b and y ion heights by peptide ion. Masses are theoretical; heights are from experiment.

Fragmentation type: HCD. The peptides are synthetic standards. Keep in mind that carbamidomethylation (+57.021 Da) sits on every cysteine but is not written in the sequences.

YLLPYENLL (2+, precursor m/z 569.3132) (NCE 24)
> 132.102(55) y1+
> 245.186(20) y2+
> 277.155(79) b2+
> 359.229(7) y3+
> 390.239(27) b3+
> 487.292(8) b4+
> 650.355(12) b5+
> 748.388(61) y6+
> 779.397(19) b6+
> 861.472(13) y7+
> 893.440(100) b7+
> 1006.524(41) b8+

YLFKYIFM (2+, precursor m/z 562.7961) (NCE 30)
> 150.058(100) y1+
> 277.155(67) b2+
> 297.127(78) y2+
> 424.223(28) b3+
> 552.318(78) b4+
> 701.369(21) y5+
> 715.381(46) b5+
> 828.465(70) b6+
> 848.438(85) y6+
> 961.522(12) y7+
> 975.534(24) b7+

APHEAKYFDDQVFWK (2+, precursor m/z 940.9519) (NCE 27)
> 147.113(8) y1+
> 169.097(4) b2+
> 306.156(14) b3+
> 333.192(33) y2+
> 435.199(19) b4+
> 480.261(25) y3+
> 506.236(12) b5+
> 579.329(4) y4+
> 634.331(10) b6+
> 651.791(6) b11++
> 701.325(7) b12++
> 707.388(14) y5+
> 774.859(8) b13++
> 788.378(3) y12++
> 797.394(6) b7+
> 822.414(11) y6+
> 856.907(100) y13++
> 867.899(8) b14++
> 905.433(15) y14++
> 937.441(4) y7+
> 944.462(4) b8+
> 1059.489(7) b9+
> 1084.510(13) y8+
> 1174.516(8) b10+
> 1247.573(19) y9+
> 1302.575(5) b11+
> 1375.668(12) y10+
> 1401.643(7) b12+
> 1446.705(20) y11+
> 1548.712(9) b13+
> 1575.748(9) y12+

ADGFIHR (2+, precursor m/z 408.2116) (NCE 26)
> 175.119(37) y1+
> 187.071(37) b2+
> 244.093(19) b3+
> 286.669(14) y4++
> 312.178(64) y2+
> 315.180(73) y5++
> 372.693(44) y6++
> 391.161(8) b4+
> 425.262(89) y3+
> 504.245(1) b5+
> 572.330(22) y4+
> 629.352(100) y5+
> 641.304(2) b6+
> 744.379(38) y6+

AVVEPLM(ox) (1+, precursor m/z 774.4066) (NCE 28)
> 166.053(14) y1+
> 171.113(2) b2+
> 270.181(4) b3+
> 279.137(5) y2+
> 376.190(100) y3+
> 399.224(4) b4+
> 496.277(2) b5+
> 505.233(11) y4+
> 604.301(6) y5+
> 609.361(9) b6+